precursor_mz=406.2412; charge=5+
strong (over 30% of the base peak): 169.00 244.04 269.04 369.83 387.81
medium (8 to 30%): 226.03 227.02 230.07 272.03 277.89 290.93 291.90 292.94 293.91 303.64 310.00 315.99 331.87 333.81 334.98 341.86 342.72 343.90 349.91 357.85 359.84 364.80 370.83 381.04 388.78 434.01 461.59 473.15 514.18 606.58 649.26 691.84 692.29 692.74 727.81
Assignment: ERLDKFGRPLLGATTKPK
Probability: 0.90
Precursor mass error: +0.4 ppm; Bond coverage: 4 of 17; Measured neutral mass: 2026.170 Da
Peak assignments: y2 (244.04), b2-NH3 (269.04), y2-H2O (226.03), b3-H2O (381.04), b4 (514.18), b12(2+) (691.84), y4 (473.15)

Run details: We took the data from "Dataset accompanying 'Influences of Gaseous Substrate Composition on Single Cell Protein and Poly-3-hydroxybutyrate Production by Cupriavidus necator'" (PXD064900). Taxonomy: Cupriavidus necator H16. Cell lysis and trypsin digestion by pressure cycling; nanoLC 240 min on Ultimate 3000 with Orbitrap Fusion Lumos, data-dependent OT-IT acquisition; label-free quantification in Proteome Discoverer. Experimental condition: strain: H16 (ATCC 17699); material: cell pellet; medium: defined minimal medium DSM 55 modified. Digestion was done with trypsin. Which instrument? Orbitrap Fusion Lumos. The fragment scans are low resolution (about ±0.5 m/z).